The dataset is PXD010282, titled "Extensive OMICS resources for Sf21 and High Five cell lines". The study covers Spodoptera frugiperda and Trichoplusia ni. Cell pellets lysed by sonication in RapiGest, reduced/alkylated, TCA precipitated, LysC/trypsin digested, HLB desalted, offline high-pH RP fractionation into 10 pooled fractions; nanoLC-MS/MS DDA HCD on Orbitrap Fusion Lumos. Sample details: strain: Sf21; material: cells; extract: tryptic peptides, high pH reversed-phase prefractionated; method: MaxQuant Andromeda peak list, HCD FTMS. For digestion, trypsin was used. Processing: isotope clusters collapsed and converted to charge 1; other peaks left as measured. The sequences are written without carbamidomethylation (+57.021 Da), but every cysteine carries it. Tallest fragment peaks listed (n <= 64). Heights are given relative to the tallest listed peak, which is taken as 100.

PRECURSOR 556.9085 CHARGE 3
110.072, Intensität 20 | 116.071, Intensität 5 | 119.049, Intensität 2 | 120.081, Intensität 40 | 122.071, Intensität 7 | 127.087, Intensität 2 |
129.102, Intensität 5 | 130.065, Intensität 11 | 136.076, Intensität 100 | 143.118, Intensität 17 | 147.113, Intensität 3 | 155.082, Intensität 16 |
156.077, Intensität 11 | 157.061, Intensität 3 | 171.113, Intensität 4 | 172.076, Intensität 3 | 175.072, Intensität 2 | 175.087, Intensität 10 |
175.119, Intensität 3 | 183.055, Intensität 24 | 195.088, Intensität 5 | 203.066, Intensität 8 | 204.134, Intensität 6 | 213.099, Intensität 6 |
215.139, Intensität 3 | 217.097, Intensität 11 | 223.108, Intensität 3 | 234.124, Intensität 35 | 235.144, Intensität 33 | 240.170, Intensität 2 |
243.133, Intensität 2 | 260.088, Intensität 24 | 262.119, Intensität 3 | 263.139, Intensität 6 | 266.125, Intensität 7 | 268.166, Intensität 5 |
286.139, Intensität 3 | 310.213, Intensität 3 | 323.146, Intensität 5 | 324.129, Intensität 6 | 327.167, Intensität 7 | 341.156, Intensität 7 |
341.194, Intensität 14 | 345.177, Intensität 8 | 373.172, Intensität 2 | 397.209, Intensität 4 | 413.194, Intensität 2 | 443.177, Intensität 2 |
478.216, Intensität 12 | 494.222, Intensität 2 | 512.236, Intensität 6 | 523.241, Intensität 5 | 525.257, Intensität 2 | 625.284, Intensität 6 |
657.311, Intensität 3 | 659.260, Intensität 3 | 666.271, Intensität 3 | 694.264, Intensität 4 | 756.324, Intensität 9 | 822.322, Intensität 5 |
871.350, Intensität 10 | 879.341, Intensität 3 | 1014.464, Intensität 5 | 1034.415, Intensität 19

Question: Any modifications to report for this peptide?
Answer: Modifications to report: none.

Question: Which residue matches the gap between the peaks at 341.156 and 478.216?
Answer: The gap comes to 137.060. The residue that fits is histidine (H), residue mass 137.059.

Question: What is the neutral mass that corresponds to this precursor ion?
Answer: Computed: 1667.704 Da. Method: (m/z − 1.00728) × 3.

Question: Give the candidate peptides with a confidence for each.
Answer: VYSDGIYDMFHQGH, 0.99

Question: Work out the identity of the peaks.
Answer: 136.076 -> Imm-Y, 120.081 -> Imm-F, 235.144 -> a2, 260.088 -> int SDG, 110.072 -> Imm-H, 1034.415 -> y8, 143.118 -> int GI-28, 478.216 -> y4, 156.077 -> y1, 871.350 -> y7, 756.324 -> y6, 203.066 -> int SD, 341.156 -> y3, 266.125 -> int HQ, 213.099 -> y2, 324.129 -> y3-17, 625.284 -> y5, 263.139 -> b2, 195.088 -> y2-18, 323.146 -> y3-18, 171.113 -> int GI, 286.139 -> int DGI, 373.172 -> int SDGI, 175.072 -> int SD-28, 413.194 -> int FHQ

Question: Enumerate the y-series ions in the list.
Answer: y1, y2, y3, y4, y5, y6, y7 and y8.